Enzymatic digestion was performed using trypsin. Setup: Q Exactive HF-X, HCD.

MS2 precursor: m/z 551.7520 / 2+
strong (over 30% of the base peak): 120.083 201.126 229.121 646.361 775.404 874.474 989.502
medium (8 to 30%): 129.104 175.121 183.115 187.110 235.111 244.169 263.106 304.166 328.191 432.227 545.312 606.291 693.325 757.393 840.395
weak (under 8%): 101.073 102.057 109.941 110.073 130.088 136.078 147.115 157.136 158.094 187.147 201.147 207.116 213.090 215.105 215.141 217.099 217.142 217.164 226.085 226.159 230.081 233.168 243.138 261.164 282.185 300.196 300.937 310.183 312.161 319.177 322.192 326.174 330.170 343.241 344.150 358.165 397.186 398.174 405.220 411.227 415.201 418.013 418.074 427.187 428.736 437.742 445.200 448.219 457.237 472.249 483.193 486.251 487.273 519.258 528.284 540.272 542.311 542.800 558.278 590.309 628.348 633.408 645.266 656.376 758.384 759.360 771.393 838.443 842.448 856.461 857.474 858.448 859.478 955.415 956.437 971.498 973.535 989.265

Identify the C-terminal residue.
Arginine [R].

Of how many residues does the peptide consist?
10 residues in total.

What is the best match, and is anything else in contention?
* FDFSSAESGR | 0.99

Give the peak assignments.
102.057 imm. E | 120.083 imm. F | 158.094 y1-17 | 175.121 y1 | 235.111 a2 | 263.106 b2 | 319.177 y3 | 448.219 y4 | 519.258 y5 | 606.291 y6 | 693.325 y7 | 840.395 y8 | 955.415 y9
Another precursor seems to contribute: IDVETLQER/2 at m/z 551.80, with 229.121 b2 | 304.166 y2 | 328.191 b3 | 432.227 y3 | 457.237 b4 | 545.312 y4 | 646.361 y5 | 775.404 y6 | 874.474 y7 | 989.502 y8